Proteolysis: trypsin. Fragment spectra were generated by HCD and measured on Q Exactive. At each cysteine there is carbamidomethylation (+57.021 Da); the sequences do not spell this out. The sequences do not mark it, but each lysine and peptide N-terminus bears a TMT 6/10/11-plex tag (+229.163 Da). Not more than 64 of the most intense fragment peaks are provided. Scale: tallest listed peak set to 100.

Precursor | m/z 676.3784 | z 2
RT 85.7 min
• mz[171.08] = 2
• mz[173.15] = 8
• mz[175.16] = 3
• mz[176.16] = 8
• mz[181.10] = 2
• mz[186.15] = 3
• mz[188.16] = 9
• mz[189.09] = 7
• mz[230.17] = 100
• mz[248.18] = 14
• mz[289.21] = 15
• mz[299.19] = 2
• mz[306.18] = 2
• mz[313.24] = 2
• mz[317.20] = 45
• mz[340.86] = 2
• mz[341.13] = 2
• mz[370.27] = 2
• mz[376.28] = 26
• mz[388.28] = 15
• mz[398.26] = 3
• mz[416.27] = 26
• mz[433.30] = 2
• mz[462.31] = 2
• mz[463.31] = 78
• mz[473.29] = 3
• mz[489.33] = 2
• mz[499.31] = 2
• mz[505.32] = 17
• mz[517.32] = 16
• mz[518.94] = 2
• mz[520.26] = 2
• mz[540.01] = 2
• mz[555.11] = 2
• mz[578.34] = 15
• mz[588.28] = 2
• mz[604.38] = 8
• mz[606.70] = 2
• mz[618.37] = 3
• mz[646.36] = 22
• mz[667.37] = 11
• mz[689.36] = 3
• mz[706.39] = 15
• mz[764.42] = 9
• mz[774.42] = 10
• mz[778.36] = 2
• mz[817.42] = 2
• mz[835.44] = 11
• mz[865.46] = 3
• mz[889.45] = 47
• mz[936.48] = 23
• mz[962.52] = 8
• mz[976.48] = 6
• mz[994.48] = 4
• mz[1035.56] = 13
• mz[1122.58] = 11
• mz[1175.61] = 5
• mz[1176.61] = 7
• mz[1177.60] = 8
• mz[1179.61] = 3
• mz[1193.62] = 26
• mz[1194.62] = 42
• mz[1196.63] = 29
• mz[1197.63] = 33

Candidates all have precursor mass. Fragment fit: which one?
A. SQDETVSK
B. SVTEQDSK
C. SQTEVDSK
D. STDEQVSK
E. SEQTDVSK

B, namely SVTEQDSK.

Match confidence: 99%
Ion assignments:
230.17 → cleaved tag
289.21 → a1
317.20 → b1
376.28 → y1
388.28 → a2
398.26 → b2-H2O
416.27 → b2
463.31 → y2
489.33 → a3
499.31 → b3-H2O
517.32 → b3
578.34 → y3
618.37 → a4
646.36 → b4
667.37 → precursor-H2O^2
689.36 → y4-NH3
706.39 → y4
774.42 → b5
817.42 → y5-H2O
835.44 → y5
889.45 → b6
936.48 → y6
976.48 → b7
1035.56 → y7